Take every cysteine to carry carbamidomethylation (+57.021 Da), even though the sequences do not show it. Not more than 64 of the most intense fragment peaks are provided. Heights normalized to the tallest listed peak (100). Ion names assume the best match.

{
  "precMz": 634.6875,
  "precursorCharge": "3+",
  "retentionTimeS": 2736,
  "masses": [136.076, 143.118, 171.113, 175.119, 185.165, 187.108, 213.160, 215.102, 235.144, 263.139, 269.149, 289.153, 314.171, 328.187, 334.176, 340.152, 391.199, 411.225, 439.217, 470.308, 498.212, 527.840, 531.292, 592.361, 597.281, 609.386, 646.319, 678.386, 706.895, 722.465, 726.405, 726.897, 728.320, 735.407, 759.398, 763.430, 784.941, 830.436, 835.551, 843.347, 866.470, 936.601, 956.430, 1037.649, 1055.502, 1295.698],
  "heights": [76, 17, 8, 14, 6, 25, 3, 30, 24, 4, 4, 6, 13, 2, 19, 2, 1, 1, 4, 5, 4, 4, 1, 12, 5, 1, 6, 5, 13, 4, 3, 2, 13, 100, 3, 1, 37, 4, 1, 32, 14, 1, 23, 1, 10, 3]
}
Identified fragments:
- y1+ +R, 175.12
- y4+ +PVV, 470.31
- y9++, 527.84
- y10++ +E, 592.36
- y12++ +GD, 678.39
- y13++ +G, 706.90
- y14++ +G, 735.41
- y15++ +V, 784.94
- y16++ +Y, 866.47
- b2+ +GI, 171.11
- b3+ +Y, 334.18
- y5-NH3+, 609.39
- y6-NH3+, 722.47
- y7-NH3+, 835.55
- y8-NH3+, 936.60
- y9-NH3+, 1037.65
- y14-H2O++, 726.41
- y14-NH3++, 726.90
- a2+, 143.12
- internal YV-CO, 235.14
- internal YV, 263.14
- imm. Y, 136.08
Sequence: GIYVGGGDETTLLRPVVR
Conf.: 99%
Other possibilities: none
Molecular formula: C84H140N24O26 | Monoisotopic mass: 1901.0371 Da | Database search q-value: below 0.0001 | Protein: Stalk cross-band protein StpB (stpB, A0A0H3CAY8) | Observed mass: 1901.041 Da
Probable co-eluting peptide: DVVIDMVCYR (2+), giving b2+ 215.10, b3+ 314.17, y3+ 498.21, y4+ 597.28, y5+ 728.32, y6+ 843.35, y7+ 956.43, y8+ 1055.50

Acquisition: The specimen is from Caulobacter vibrioides. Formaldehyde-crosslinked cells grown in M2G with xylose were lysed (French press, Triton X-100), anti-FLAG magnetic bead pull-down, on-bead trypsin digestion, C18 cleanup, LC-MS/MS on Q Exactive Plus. Sample conditions: strain: NA1000 derivative; material: cells; extract: anti-FLAG co-immunoprecipitation after formaldehyde crosslinking. Protease used: trypsin. Acquisition: HCD on Q Exactive Plus.